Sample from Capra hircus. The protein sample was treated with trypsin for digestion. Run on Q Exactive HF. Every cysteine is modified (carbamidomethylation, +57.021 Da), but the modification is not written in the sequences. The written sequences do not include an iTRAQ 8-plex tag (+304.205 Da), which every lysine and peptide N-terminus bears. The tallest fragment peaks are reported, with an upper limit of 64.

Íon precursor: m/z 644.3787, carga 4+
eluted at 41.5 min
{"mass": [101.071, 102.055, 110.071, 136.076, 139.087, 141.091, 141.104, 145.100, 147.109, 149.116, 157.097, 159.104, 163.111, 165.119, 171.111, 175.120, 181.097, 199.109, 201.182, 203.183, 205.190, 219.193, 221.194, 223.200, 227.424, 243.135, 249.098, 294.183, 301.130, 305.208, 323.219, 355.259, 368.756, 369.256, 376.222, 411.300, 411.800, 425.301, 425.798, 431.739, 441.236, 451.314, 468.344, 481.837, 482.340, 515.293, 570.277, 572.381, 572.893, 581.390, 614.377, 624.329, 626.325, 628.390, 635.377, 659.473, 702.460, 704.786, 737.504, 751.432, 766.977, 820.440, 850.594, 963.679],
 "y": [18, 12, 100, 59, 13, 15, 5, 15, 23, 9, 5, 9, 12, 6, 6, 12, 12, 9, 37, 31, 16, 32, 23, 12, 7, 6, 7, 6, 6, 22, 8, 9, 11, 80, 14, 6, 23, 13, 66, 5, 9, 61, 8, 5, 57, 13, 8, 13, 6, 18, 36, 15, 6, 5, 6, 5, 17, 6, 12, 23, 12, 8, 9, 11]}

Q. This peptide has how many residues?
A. Number of residues: 13.

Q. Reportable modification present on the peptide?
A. No modifications to list.

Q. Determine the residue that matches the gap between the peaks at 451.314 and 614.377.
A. Spacing 163.063 -> tyrosine (Y), residue mass 163.063.

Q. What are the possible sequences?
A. KIIPTLEEYQHYK, probability 99%

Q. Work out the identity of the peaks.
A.
ion	m/z
H immonium	110.071
b1++	369.256
b2++	425.798
y1	451.314
Y immonium	136.076
b3++	482.340
y2	614.377
y3	751.432
whole tag	305.208
b5++	581.390
Q immonium	101.071
b7++	702.460
y3++	376.222
b5-H2O++	572.381
b8++	766.977
b1	737.504
E immonium	102.055
b3	963.679
b2	850.594
y4-NH3++	431.739

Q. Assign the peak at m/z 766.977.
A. The peak at m/z 766.977 comes from b8++, that is, the first 8 residues (KIIPTLEE), charge 2+.

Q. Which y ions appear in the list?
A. y1, y2 and y3.

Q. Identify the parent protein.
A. Heterogeneous nuclear ribonucleoprotein K (HNRNPK, A0A452EN49), residues 103 to 115.